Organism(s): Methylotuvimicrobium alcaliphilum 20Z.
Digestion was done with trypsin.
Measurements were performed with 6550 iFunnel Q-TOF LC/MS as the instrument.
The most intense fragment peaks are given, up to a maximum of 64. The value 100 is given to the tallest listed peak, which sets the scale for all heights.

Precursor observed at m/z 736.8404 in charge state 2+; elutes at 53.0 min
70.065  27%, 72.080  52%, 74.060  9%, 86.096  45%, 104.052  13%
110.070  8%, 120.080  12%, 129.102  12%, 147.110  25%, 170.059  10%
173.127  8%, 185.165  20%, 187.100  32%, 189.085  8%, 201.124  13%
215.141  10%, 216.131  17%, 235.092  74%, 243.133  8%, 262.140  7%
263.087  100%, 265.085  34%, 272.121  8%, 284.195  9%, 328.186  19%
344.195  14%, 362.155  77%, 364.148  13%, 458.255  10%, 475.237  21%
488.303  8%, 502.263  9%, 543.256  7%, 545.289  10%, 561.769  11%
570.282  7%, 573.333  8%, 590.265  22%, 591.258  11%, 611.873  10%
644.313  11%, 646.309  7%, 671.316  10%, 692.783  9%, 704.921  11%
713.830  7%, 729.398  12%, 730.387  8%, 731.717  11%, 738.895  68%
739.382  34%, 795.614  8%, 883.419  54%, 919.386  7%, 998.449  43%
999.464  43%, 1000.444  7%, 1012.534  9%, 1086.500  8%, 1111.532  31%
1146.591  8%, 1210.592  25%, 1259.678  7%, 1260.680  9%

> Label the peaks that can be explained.
70.065 P immonium, 72.080 V immonium, 86.096 L/I immonium, 104.052 M immonium, 120.080 F immonium, 129.102 y1-18, 235.092 a2, 263.087 b2, 328.186 internal VID, 362.155 b3, 364.148 internal SEF, 475.237 b4, 570.282 y4, 590.265 b5, 671.316 y11^2, 883.419 y7, 998.449 y8, 1111.532 y9, 1210.592 y10

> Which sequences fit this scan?
MMVIDPESEFFK 0.99

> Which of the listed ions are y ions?
y4, y7, y8, y9, y10 and y11.

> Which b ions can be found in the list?
b2, b3, b4 and b5.